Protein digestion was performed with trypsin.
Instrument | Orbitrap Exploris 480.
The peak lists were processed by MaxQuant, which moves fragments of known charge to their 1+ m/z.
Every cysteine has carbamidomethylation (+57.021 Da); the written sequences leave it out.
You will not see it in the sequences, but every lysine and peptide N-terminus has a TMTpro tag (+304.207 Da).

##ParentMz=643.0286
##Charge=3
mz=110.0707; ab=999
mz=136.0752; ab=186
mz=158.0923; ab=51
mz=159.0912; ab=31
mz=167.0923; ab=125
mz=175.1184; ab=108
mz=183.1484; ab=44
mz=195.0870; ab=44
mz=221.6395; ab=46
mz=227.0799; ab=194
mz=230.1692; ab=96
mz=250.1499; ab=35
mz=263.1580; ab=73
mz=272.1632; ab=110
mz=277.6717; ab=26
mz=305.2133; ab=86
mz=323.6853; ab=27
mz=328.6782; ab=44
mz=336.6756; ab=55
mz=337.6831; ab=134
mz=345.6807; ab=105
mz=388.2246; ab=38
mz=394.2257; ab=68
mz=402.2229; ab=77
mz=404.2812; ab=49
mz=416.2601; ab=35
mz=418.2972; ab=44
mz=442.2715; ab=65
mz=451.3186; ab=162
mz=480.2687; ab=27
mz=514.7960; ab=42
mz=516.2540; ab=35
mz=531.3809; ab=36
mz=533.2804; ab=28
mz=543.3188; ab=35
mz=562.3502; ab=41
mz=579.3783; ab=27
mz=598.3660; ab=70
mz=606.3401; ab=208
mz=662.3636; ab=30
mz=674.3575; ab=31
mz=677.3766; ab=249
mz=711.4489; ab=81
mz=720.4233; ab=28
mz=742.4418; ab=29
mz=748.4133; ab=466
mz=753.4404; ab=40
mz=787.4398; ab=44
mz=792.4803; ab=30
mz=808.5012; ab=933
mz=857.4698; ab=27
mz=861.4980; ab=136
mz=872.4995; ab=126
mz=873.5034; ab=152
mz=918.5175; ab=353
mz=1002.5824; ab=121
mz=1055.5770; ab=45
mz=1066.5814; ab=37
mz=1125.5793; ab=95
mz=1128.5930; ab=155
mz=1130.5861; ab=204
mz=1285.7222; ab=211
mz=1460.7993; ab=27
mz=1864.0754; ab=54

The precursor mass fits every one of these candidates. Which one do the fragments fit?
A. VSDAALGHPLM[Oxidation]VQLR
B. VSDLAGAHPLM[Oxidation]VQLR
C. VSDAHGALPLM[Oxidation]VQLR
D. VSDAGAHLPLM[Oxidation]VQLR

A, namely VSDAALGHPLM[Oxidation]VQLR.

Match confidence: 0.99
Peak identities: 110.0707 immonium H, 158.0923 y1-17, 175.1184 y1, 305.2133 whole tag, 388.2246 y6^2, 404.2812 b1, 416.2601 y3, 598.3660 y5-64, 606.3401 b3, 662.3636 y5, 677.3766 b4, 711.4489 y6-64, 720.4233 a5, 748.4133 b5, 808.5012 y7-64, 861.4980 b6, 872.4995 y7, 918.5175 b7, 1002.5824 y9-64, 1055.5770 b8, 1066.5814 y9